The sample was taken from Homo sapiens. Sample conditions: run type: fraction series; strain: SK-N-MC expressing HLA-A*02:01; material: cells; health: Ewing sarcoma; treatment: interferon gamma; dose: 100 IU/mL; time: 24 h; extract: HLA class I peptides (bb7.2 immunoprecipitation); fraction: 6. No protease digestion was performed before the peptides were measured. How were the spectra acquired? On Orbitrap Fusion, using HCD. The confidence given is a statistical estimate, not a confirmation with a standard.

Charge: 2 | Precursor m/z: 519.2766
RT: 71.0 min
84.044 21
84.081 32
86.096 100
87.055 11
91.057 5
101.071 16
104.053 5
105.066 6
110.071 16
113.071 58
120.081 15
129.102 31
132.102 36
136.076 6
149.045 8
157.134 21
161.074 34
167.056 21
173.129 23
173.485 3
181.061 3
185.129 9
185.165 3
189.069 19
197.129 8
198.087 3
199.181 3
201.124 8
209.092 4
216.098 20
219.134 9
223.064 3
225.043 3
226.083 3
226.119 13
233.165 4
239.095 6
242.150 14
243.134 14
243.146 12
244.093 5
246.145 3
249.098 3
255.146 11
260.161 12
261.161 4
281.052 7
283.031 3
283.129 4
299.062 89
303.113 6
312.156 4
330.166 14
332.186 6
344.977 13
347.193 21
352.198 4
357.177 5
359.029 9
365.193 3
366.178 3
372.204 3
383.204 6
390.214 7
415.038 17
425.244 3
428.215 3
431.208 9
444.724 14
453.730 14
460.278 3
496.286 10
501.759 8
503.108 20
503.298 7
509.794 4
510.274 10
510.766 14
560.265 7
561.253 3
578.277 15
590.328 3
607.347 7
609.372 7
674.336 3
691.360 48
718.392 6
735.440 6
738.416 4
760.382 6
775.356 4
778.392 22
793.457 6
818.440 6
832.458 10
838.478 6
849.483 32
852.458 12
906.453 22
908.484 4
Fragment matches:
  132.102 y1 +L
  260.161 y2 +Q
  347.193 y3 +S
  460.278 y4 +L
  607.347 y5 +F
  735.440 y6 +K
  849.483 y7 +N
  425.244 y7^2
  189.069 b2 +GM
  303.113 b3 +N
  431.208 b4 +K
  578.277 b5 +F
  691.360 b6 +L
  778.392 b7 +S
  906.453 b8 +Q
  453.730 b8^2
  242.150 y2-H2O
  243.134 y2-NH3
  330.166 y3-NH3
  832.458 y7-NH3
  560.265 b5-H2O
  561.253 b5-NH3
  674.336 b6-NH3
  760.382 b7-H2O
  444.724 b8-H2O^2
  161.074 a2
  510.274 prec-H2O^2
  510.766 prec-NH3^2
  173.129 internal-LS-CO
  198.087 internal-SQ-H2O
  201.124 internal-LS
  216.098 internal-SQ
  233.165 internal-FL-CO
  243.146 internal-NK
  261.161 internal-FL
  390.214 internal-NKF
  503.298 internal-NKFL
  84.044 immonium Q-NH3
  84.081 immonium K-NH3
  86.096 immonium L/I
  87.055 immonium N
  101.071 immonium Q
  104.053 immonium M
  120.081 immonium F
Candidate: GMNKFLSQL
Confidence: 99%
Mods: none; Calculated monoisotopic mass: 1036.5376 Da; Precursor error: +1.1 ppm; Intensity explained: 56%; Cleavages seen: 7 of 8; Protein match: ATP-binding cassette sub-family E member 1 (ABCE1, P61221); Organism: Homo sapiens; Measured neutral mass: 1036.539 Da